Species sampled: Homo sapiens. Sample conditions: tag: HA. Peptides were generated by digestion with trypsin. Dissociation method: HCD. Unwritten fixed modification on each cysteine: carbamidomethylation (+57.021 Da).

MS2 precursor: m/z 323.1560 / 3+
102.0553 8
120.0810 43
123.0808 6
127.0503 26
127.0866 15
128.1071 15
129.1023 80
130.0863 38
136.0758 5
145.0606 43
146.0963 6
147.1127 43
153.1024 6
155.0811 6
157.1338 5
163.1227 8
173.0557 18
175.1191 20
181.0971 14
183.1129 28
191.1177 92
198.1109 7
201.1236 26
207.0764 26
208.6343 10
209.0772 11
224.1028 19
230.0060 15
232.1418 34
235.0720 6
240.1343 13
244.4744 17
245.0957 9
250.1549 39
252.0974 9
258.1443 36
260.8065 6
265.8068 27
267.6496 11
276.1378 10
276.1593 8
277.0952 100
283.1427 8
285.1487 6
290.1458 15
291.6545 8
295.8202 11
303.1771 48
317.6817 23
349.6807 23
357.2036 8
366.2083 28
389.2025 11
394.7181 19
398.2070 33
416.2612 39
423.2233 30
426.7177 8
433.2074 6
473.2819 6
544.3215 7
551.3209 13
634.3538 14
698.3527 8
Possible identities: {"DGPM(+15.99)KFEK": "99%"}
Modifications: oxidation on M4
Molecular formula: C42H66N10O14S
Theoretical neutral mass: 966.4481 Da
Explained intensity: 42%
From protein: Protein LSM14 homolog A (LSM14A, Q8ND56)
Protein positions: 287-294
Species: Homo sapiens
Residues the ladder does not order: F6-E7
Identified fragments: 102.0553 -> imm E; 120.0810 -> imm F; 129.1023 -> y1-H2O; 130.0863 -> y1-NH3; 145.0606 -> a2; 147.1127 -> y1; 173.0557 -> b2; 252.0974 -> b3-H2O; 258.1443 -> y2-H2O; 265.8068 -> y6^3+; 267.6496 -> y4-NH3^2+; 317.6817 -> y5-CH4SO^2+; 349.6807 -> y5^2+; 366.2083 -> y6-CH4SO^2+; 389.2025 -> y6-H2O^2+; 394.7181 -> y7-CH4SO^2+; 398.2070 -> y6^2+; 423.2233 -> y3; 426.7177 -> y7^2+; 551.3209 -> y4; 634.3538 -> y5-CH4SO; 698.3527 -> y5